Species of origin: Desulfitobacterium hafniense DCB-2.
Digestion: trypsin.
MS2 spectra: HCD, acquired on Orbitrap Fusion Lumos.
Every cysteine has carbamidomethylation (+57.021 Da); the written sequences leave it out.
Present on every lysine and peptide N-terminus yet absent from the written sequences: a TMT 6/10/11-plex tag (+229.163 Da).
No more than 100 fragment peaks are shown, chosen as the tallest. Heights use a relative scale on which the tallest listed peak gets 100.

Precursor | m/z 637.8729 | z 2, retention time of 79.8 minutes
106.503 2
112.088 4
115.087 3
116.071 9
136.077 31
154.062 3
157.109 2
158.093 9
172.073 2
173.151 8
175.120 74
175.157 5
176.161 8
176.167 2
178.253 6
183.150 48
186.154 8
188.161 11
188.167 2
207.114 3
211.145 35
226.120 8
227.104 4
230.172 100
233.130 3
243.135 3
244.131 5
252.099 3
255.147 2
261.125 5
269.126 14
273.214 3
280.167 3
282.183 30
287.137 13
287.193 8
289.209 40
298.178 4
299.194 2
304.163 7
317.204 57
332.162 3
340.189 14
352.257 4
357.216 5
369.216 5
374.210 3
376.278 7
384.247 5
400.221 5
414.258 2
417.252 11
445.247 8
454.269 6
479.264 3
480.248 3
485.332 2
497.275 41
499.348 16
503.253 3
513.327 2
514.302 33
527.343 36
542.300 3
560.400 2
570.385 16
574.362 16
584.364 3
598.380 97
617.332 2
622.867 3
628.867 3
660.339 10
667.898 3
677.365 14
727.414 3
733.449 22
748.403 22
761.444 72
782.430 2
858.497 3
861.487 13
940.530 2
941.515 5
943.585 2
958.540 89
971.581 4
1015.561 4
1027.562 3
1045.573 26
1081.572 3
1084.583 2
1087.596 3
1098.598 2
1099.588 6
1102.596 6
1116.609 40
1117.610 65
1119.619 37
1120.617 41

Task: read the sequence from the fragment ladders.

The 2+ precursor at m/z 637.8729 corresponds to a neutral mass of 1273.731 Da.

y ions in order from the C-terminus, measured from water plus a proton (19.018):
y1 175.120: +156.102 = R
y2 304.163: +129.043 = E
y3 417.252: +113.089 = L/I
y4 514.302: +97.050 = P
y5 677.365: +163.063 = Y
y6 748.403: +71.038 = A
y7 861.487: +113.084 = L/I
y8 958.540: +97.053 = P
Whole peptide (MH+) minus the last y ion: 316.20 = S with the terminal +229.16

b ladder, starting at 1.007 for a proton, read from the N-terminus:
b1 317.204: +316.197 = S with the terminal +229.16
b2 414.258: +97.054 = P
b3 527.343: +113.085 = L/I
b4 598.380: +71.037 = A
b5 761.444: +163.064 = Y
b6 858.497: +97.053 = P
b7 971.581: +113.084 = L/I
Difference between MH+ less water and the last b ion: 285.15 = a gap consistent with E + R, or V + W

Assigned peptide SPLAYPIER, theoretical mass 1273.723 Da. Caveat: nothing in these steps tells L from I.

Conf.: near certain, 99%
Peak labels: imm(R-NH3) = 112.088, imm(Y) = 136.077, y1-H2O = 157.109, y1-NH3 = 158.093, y1 = 175.120, int PL-CO = 183.150, int PL = 211.145, cleaved tag = 230.172, int YP-CO = 233.130, int IE = 243.135, int YP = 261.125, int PLA = 282.183, y2-NH3 = 287.137, a1 = 289.209, y2 = 304.163, b1 = 317.204, int AYP = 332.162, int PIE = 340.189, int YPI = 374.210, y3-NH3 = 400.221, b2 = 414.258, y3 = 417.252, int PLAY = 445.247, y4-NH3 = 497.275, a3 = 499.348, int YPIE = 503.253, y4 = 514.302, b3 = 527.343, int PLAYP = 542.300, a4 = 570.385, b4 = 598.380, precursor-H2O++ = 628.867, y5-NH3 = 660.339, y5 = 677.365, a5 = 733.449, y6 = 748.403, b5 = 761.444, b6 = 858.497, y7 = 861.487, y8-H2O = 940.530, y8-NH3 = 941.515, a7 = 943.585, y8 = 958.540, b7 = 971.581